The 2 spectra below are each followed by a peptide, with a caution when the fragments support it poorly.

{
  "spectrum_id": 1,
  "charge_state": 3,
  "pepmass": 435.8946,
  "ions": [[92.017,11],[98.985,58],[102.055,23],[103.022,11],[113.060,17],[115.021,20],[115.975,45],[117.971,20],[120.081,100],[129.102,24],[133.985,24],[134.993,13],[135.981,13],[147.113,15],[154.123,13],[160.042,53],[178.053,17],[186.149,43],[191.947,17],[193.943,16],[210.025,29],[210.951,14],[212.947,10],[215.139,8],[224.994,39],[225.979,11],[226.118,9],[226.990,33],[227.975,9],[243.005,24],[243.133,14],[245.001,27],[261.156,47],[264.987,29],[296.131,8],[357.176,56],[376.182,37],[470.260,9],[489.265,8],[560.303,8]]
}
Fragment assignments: 147.113 y(1); 261.156 y(2); 376.182 y(3); 489.265 y(4); 560.303 y(5); 243.133 b(2); 357.176 b(3); 470.260 b(4); 129.102 y(1)-H2O; 215.139 a(2); 102.055 imm(E); 120.081 imm(F)
First choice: LENLFEALN(+0.98)NK
Probability: 95%
Calculated monoisotopic mass: 1304.6612 Da; Mass error: +0.6 ppm; Bonds covered: 8 of 10; Precursor neutral mass: 1304.662 Da

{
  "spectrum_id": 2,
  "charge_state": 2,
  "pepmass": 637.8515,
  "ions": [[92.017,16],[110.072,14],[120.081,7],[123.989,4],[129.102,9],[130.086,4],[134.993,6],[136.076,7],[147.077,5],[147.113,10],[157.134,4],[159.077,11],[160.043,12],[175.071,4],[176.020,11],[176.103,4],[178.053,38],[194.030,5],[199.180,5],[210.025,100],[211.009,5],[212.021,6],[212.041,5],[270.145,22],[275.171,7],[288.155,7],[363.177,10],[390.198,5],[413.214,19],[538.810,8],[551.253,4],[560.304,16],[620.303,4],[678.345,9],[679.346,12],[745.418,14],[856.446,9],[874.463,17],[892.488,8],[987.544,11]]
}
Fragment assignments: 147.113 y(1); 275.171 y(3); 390.198 y(4); 560.304 y(6); 745.418 y(7); 874.463 y(8); 987.544 y(9); 175.071 b(2); 288.155 b(3); 129.102 y(1)-H2O; 130.086 y(1)-NH3; 856.446 y(8)-H2O; 270.145 b(3)-H2O; 147.077 a(2)
First choice: SSLLEK(+57.02)GLDGAK
Probability: 75%
Precursor neutral mass: 1273.688 Da

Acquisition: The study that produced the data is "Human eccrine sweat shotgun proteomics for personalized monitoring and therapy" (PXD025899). The sample was prepared from Homo sapiens. Proteins were subjected to digestion with trypsin. Source instrument: Q Exactive Plus. Multiply charged fragments may be listed at their singly charged m/z, since the data were charge-deconvoluted.